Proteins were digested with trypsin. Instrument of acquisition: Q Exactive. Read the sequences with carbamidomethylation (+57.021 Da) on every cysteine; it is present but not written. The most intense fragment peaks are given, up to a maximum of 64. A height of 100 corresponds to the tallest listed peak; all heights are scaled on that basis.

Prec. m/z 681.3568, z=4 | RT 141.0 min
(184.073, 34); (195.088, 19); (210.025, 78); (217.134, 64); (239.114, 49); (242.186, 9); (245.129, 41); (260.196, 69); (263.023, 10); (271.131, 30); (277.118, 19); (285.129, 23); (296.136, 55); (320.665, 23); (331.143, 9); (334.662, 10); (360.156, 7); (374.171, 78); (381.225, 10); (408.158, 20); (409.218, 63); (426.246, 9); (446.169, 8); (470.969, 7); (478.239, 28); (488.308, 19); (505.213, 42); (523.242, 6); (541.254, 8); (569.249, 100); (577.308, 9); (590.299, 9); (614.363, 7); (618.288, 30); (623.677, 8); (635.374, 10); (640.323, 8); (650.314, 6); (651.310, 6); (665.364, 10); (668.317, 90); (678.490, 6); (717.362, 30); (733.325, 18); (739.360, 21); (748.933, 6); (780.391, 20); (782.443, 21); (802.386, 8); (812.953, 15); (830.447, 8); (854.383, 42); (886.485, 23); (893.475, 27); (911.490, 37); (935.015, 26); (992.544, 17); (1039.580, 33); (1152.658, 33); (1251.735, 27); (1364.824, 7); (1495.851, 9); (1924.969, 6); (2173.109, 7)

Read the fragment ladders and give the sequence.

The neutral mass is 2721.398 Da for the 4+ precursor at m/z 681.3568.

Series: y; read from: C-terminus; start: water plus a proton (19.018):
y2 260.196: +241.178 = a gap that could be K + L/I
y4 488.308: +228.112 = a gap that could be D + L/I, or E + V, or M + P
y5 635.374: +147.066 = F
y6 782.443: +147.069 = F
y7 911.490: +129.047 = E
y8 1039.580: +128.090 = K
y9 1152.658: +113.078 = L/I
y10 1251.735: +99.077 = V
y11 1364.824: +113.089 = L/I
y12 1495.851: +131.027 = M
Last y -> MH+ (whole peptide): 1226.55 = unidentified residues

The b ladder begins at 1.007 (a proton) and is read from the N-terminus:
b2 239.114: +238.107 = a gap that could be H + T
b3 296.136: +57.022 = G
b4 409.218: +113.082 = L/I
b5 569.249: +160.031 = C(+57.02)
b6 668.317: +99.068 = V
b7 739.360: +71.043 = A
b8 854.383: +115.023 = D

The complement of y 1495.851 lies 373.18 from b 854.383: unidentified residues

The steps fix <gap 238.107>GLCVAD<gap 373.18>MLVLKEFF<gap 228.112><gap 241.178>, where a mass stands for residues that they leave open. L stands for leucine or isoleucine, which have the same mass.

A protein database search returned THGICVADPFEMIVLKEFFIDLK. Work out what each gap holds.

238.107: TH, 238.107 by calculation
373.18: PFE, 373.164 by calculation
228.112: ID, 228.111 by calculation
241.178: LK, 241.179 by calculation
Its calculated mass is 2721.391 Da, and the precursor gives 2721.398.

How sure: high, 99%
Identified fragments: int(HG) at 195.088, int(PF-CO) at 217.134, b2 at 239.114, y2-H2O at 242.186, int(PF) at 245.129, y2 at 260.196, int(FE) at 277.118, b5^2 at 285.129, b3 at 296.136, int(GIC) at 331.143, b6^2 at 334.662, int(DPF) at 360.156, int(PFE) at 374.171, a4 at 381.225, int(FEM) at 408.158, b4 at 409.218, int(CVAD) at 446.169, y4 at 488.308, int(PFEM) at 505.213, a5 at 541.254, b5 at 569.249, y15^3 at 623.677, y5 at 635.374, a6 at 640.323, b6-H2O at 650.314, b6 at 668.317, int(PFEMIV) at 717.362, b7 at 739.360, y6 at 782.443, y13^2 at 812.953, b8 at 854.383, y14^2 at 886.485, y7-H2O at 893.475, y7 at 911.490, y15^2 at 935.015, y8 at 1039.580, y9 at 1152.658, y10 at 1251.735, y11 at 1364.824, y12 at 1495.851